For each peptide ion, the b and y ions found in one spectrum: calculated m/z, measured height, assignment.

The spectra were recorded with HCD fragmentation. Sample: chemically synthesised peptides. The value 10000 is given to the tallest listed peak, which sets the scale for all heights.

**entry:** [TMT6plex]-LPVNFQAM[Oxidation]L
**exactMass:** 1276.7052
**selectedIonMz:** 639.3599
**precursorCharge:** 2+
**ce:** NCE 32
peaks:
279.137:5000 = y(2);343.254:4099 = b(1);350.174:2200 = y(3);440.307:400 = b(2);478.233:100 = y(4);
539.375:3601 = b(3);653.418:10000 = b(4);800.487:3701 = b(5);928.545:4700 = b(6);999.582:2800 = b(7);
1146.618:100 = b(8)

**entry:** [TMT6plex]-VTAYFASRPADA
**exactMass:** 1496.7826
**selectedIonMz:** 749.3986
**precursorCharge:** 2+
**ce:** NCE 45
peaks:
205.082:1100 = y(2);276.119:400 = y(3);329.239:1700 = b(1);373.172:4299 = y(4);430.286:1600 = b(2);
501.323:10000 = b(3);529.273:700 = y(5);616.305:700 = y(6);664.387:8301 = b(4);687.342:500 = y(7);
811.455:2900 = b(5);834.410:800 = y(8);882.492:900 = b(6);969.524:700 = b(7)

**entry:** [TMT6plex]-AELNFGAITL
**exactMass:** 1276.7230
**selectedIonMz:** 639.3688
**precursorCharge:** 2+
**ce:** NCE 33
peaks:
132.102:500 = y(1);233.150:5298 = y(2);301.207:200 = b(1);346.234:200 = y(3);430.250:700 = b(2);
543.334:900 = b(3);657.377:4399 = b(4);804.445:1000 = b(5);861.467:3301 = b(6);932.504:10000 = b(7);
1045.588:1700 = b(8)

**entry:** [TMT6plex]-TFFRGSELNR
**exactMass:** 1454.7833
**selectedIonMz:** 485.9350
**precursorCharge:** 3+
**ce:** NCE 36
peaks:
175.119:6523 = y(1);289.162:870 = y(2);331.218:2610 = b(1);391.232:2174 = b(4)++;402.246:4348 = y(3);
416.225:870 = y(7)++;463.258:870 = b(6)++;478.286:7827 = b(2);489.759:435 = y(8)++;527.780:10000 = b(7)++;
531.289:2174 = y(4);563.294:1305 = y(9)++;584.322:3044 = b(8)++;618.321:1740 = y(5);625.355:2610 = b(3);
641.343:5220 = b(9)++;675.342:8696 = y(6)

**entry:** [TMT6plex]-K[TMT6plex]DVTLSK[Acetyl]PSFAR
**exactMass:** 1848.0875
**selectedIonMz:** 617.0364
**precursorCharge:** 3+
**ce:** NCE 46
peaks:
175.119:3701 = y(1);246.156:500 = y(2);294.218:600 = b(1)++;351.731:10000 = b(2)++;393.224:400 = y(3);
401.265:1200 = b(3)++;451.789:1600 = b(4)++;480.257:500 = y(4);508.331:800 = b(5)++;551.847:700 = b(6)++;
577.309:1801 = y(5);587.428:300 = b(1);636.900:200 = b(7)++;702.455:800 = b(2);747.415:300 = y(6);
801.523:200 = b(3);834.447:600 = y(7);902.571:300 = b(4);947.531:300 = y(8);1015.655:200 = b(5);
1048.579:300 = y(9);1102.687:200 = b(6);1147.647:500 = y(10);1262.674:100 = y(11)

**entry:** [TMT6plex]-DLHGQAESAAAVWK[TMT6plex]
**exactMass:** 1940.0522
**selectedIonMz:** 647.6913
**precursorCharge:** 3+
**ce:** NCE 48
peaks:
298.174:5601 = b(3)++;326.684:3899 = b(4)++;345.197:7202 = b(1);376.276:5298 = y(1);390.714:10000 = b(5)++;
402.252:100 = y(5)++;426.232:3501 = b(6)++;458.281:7500 = b(2);490.754:1600 = b(7)++;534.270:900 = b(8)++;
562.355:4700 = y(2);569.788:100 = b(9)++;595.340:2700 = b(3);652.362:2600 = b(4);661.423:1000 = y(3);
732.461:600 = y(4);780.420:700 = b(5);803.498:300 = y(5);851.457:200 = b(6);980.500:100 = b(7)

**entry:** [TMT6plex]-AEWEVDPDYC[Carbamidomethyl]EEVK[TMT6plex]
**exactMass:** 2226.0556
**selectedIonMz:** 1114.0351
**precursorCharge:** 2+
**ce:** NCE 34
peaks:
301.207:1700 = b(1);376.276:3701 = y(1);430.250:3899 = b(2);475.344:2000 = y(2);604.387:1200 = y(3);
616.329:1600 = b(3);733.429:600 = y(4);745.372:4399 = b(4);844.440:2100 = b(5);959.467:10000 = b(6);
1056.520:2300 = b(7);1171.547:1801 = y(7);1268.603:7300 = y(8);1334.610:300 = b(9);1383.630:1400 = y(9);
1482.698:500 = y(10);1494.641:100 = b(10);1611.741:300 = y(11);1752.726:200 = b(12)

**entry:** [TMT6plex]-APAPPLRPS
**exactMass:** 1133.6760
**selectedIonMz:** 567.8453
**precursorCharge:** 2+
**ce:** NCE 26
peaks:
203.103:1400 = y(2);301.207:10000 = b(1);333.700:600 = y(6)++;359.204:100 = y(3);398.260:100 = b(2);
417.745:200 = y(8)++;466.798:9102 = b(7)++;469.297:1700 = b(3);515.324:800 = b(8)++;566.350:200 = b(4);
569.341:200 = y(5);666.393:1100 = y(6);737.430:200 = y(7);776.487:400 = b(6);834.483:8701 = y(8)

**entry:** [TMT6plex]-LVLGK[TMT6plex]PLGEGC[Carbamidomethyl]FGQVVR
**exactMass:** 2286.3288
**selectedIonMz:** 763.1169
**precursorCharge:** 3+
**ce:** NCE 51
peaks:
175.119:5000 = y(1);187.132:400 = y(3)++;274.187:700 = y(2);343.254:10000 = b(1);373.256:600 = y(3);
442.323:5400 = b(2);485.347:2100 = b(5)++;501.314:300 = y(4);555.407:1700 = b(3);558.336:600 = y(5);
590.415:400 = b(7)++;612.428:1400 = b(4);618.926:300 = b(8)++;683.447:500 = b(9)++;705.404:500 = y(6);
711.958:300 = b(10)++;791.973:200 = b(11)++;865.435:100 = y(7);922.456:1000 = y(8);969.686:100 = b(5);
1108.520:500 = y(10);1318.657:500 = y(12)

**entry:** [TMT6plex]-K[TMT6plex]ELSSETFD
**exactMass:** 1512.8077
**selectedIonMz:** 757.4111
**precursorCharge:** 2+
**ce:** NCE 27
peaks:
281.113:1200 = y(2);382.161:300 = y(3);458.797:1100 = b(4)++;502.313:1000 = b(5)++;566.834:5801 = b(6)++;
587.428:400 = b(1);617.358:10000 = b(7)++;690.892:5601 = b(8)++;716.471:300 = b(2);829.555:300 = b(3);
916.587:200 = b(4);1003.619:100 = b(5);1132.661:500 = b(6);1233.709:300 = b(7)

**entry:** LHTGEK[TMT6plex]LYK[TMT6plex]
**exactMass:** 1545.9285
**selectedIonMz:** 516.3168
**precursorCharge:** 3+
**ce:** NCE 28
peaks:
251.150:5400 = b(2);352.198:800 = b(3);376.276:400 = y(1);448.264:600 = b(6)++;504.806:700 = b(7)++;
505.344:600 = y(4)++;539.339:600 = y(2);569.865:400 = y(5)++;586.337:300 = b(8)++;598.376:3301 = y(6)++;
648.900:10000 = y(7)++;652.423:200 = y(3);717.429:200 = y(8)++

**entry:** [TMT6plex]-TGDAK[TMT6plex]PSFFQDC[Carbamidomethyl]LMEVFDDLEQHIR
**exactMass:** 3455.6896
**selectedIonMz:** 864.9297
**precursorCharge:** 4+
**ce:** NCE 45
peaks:
175.119:3201 = y(1);288.203:1000 = y(2);304.163:200 = y(7)+++;331.218:900 = b(1);388.239:300 = b(2);
425.262:1200 = y(3);466.284:10000 = b(5)++;503.266:5601 = b(3);514.811:400 = b(6)++;553.320:2200 = y(4);
558.327:4199 = b(7)++;574.303:700 = b(4);631.861:6001 = b(8)++;682.363:1400 = y(5);705.395:3101 = b(9)++;
769.424:2300 = b(10)++;795.447:3000 = y(6);826.938:7402 = b(11)++;906.953:1801 = b(12)++;910.474:2400 = y(7);
931.561:1200 = b(5);963.495:400 = b(13)++;1025.501:1600 = y(8);1115.646:200 = b(7);1172.569:2300 = y(9);
1262.714:200 = b(8);1271.638:900 = y(10);1400.680:500 = y(11);1531.721:400 = y(12)

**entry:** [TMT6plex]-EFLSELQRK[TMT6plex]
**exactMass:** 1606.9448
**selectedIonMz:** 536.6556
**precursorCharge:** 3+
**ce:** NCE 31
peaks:
266.692:200 = y(2)++;330.721:300 = y(3)++;359.213:1700 = b(1);376.276:2500 = y(1);387.263:10000 = y(4)++;
451.785:300 = y(5)++;495.301:500 = y(6)++;506.281:1200 = b(2);551.843:700 = y(7)++;616.845:1500 = b(8)++;
619.365:1801 = b(3);625.377:3301 = y(8)++;706.397:1500 = b(4);835.440:6802 = b(5);948.524:1100 = b(6);
989.594:200 = y(6);1076.583:200 = b(7)